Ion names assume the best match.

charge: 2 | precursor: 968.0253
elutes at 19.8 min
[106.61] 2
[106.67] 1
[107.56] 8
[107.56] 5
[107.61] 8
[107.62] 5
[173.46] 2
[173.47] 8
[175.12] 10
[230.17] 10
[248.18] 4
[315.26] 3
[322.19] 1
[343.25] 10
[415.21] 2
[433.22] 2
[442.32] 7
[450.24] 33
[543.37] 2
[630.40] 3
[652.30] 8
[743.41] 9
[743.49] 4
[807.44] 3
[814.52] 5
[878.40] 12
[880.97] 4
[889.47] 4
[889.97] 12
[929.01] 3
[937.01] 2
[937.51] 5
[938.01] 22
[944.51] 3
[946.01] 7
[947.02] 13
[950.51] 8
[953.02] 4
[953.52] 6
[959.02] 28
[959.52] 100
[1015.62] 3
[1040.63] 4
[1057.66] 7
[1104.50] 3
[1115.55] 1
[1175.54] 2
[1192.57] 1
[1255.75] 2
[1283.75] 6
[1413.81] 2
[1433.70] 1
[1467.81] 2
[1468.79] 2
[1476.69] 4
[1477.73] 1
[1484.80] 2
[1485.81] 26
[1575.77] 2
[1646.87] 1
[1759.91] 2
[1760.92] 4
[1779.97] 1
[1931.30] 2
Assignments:
y1+: 175.12
y2+: 322.19
y3+: 450.24
y5+: 652.30
y7+: 878.40
y10+: 1192.57
b1+: 343.25
b2+: 442.32
b3+: 543.37
b4+: 630.40
b5+: 743.49
b6+: 814.52
b8+: 1057.66
b10+: 1283.75
b12+: 1485.81
b12++: 743.41
b13++: 807.44
b14+: 1760.92
b14++: 880.97
y3-NH3+: 433.22
y9-NH3+: 1104.50
y10-NH3+: 1175.54
y13-NH3+: 1476.69
y14-NH3+: 1575.77
b8-NH3+: 1040.63
b12-H2O+: 1467.81
b12-NH3+: 1468.79
a1+: 315.26
a10+: 1255.75
prec-H2O++: 959.02
prec-NH3++: 959.52
whole tag: 230.17
Call: [TMT6plex]-LVTSLASRPESDQFR, probability 99%
Mass error: -3.3 ppm; Bonds covered: 11 of 14; From protein: Presequence protease, mitochondrial (CTHT_0066280, G0SGG8); Location: 741-755; Taxon: Chaetomium thermophilum; Precursor neutral mass: 1934.036 Da; Order not shown by the fragments: S7-R8, P9-E10, S11-D12

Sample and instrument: The analysed material came from Thermochaetoides thermophila. Experimental condition: strain: CGMCC 3.17990; material: mycelium; medium: CCM medium; time: 3 days growth; temperature: 30, 50 and 55 °C mixed in one TMT set; fraction: 14. The digest was prepared with trypsin. Acquisition: HCD on Q Exactive Plus.